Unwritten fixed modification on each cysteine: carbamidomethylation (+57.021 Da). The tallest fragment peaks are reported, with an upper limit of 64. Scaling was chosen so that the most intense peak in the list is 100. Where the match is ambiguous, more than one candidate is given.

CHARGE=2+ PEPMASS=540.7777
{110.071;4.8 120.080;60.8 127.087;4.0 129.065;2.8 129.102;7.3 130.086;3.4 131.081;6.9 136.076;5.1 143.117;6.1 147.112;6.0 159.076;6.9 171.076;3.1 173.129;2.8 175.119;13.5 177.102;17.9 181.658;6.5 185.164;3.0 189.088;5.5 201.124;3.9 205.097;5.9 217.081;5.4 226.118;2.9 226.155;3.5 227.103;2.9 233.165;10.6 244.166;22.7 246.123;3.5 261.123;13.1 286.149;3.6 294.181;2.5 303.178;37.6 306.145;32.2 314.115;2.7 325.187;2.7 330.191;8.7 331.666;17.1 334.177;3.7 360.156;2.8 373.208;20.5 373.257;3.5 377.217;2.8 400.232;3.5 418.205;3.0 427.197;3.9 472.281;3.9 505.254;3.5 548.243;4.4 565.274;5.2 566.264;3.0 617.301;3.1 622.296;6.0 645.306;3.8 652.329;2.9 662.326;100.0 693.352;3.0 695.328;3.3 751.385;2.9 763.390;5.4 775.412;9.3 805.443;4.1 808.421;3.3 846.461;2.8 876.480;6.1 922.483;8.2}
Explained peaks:
imm(F): 120.080
a2: 131.081
b2: 159.076
y1: 175.119
y2-NH3: 286.149
y2: 303.178
b3: 306.145
y5++: 331.666
internal PFD: 360.156
y3: 418.205
y4-NH3: 548.243
y4: 565.274
y5-NH3: 645.306
y5: 662.326
y6: 775.412
y7: 922.483
Hits:
  SAFIPFDQR (0.99)
PTMs: none
Elemental formula: C50H73N13O14
Calculated monoisotopic mass: 1079.5400 Da
Precursor mass error: +0.8 ppm
Explained intensity: 55%
Backbone bonds with an ion: 7 of 8
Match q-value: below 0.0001
Organism: Mycobacterium tuberculosis
Likely interfering peptide: GFAGLYVPEK/2 at m/z 540.79, with y1 147.112, b2 205.097, y3 373.208, y4 472.281, y7 805.443, y8 876.480

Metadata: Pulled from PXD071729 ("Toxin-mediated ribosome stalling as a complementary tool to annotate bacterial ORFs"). The sample was obtained from Mycobacterium tuberculosis H37Rv. Digest: trypsin. Run on Orbitrap Eclipse.